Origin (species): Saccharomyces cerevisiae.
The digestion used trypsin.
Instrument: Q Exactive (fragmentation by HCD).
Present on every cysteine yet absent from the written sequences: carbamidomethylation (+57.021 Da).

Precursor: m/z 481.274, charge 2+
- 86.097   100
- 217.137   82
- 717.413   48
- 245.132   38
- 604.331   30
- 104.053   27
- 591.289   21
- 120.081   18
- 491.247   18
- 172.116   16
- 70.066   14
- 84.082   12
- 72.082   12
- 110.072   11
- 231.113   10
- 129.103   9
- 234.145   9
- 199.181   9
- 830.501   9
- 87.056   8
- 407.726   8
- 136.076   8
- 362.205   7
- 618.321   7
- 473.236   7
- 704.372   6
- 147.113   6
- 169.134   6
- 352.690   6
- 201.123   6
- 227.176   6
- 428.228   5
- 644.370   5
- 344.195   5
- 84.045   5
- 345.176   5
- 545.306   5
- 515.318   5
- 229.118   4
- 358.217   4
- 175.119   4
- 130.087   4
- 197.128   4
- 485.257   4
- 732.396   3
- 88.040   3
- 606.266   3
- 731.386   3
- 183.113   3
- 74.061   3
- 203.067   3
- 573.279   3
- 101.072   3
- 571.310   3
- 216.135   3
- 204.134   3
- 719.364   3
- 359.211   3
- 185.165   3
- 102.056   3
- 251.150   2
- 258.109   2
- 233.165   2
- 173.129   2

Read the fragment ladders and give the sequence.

With a charge of 2+, the precursor at m/z 481.274 amounts to 960.533 Da as a neutral molecule.

The y series goes from the C-terminus, and its starting value is water plus a proton (19.018):
y1 147.113: +128.095 = K
y2 234.145: +87.032 = S
y3 362.205: +128.060 = Q
y4 491.247: +129.042 = E
y5 604.331: +113.084 = L/I
y6 717.413: +113.082 = L/I
y7 830.501: +113.088 = L/I
Remainder from the last y ion to MH+: 131.04 = M

b-ion series, N-terminus onward, starting at 1.007 (a proton):
b2 245.132: +244.125 = a gap that fits F + P, or L/I + M (order open)
b3 358.217: +113.085 = L/I

The sequence assigned to this spectrum is MLIIEQSK, and its computed mass is 960.531 Da. These steps cannot tell L from I.

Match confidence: confident
Fragment annotation:
86.10 → imm L/I
217.14 → a2
717.41 → y6
245.13 → b2
604.33 → y5
104.05 → imm M
491.25 → y4
84.08 → imm K-NH3
129.10 → y1-H2O
234.15 → y2
199.18 → LI-CO internal
830.50 → y7
362.21 → y3
473.24 → y4-H2O
147.11 → y1
227.18 → LI internal
344.20 → y3-H2O
84.05 → imm E-H2O
345.18 → y3-NH3
358.22 → b3
130.09 → y1-NH3
101.07 → imm Q
216.14 → y2-H2O
359.21 → y6++
102.06 → imm E
258.11 → EQ internal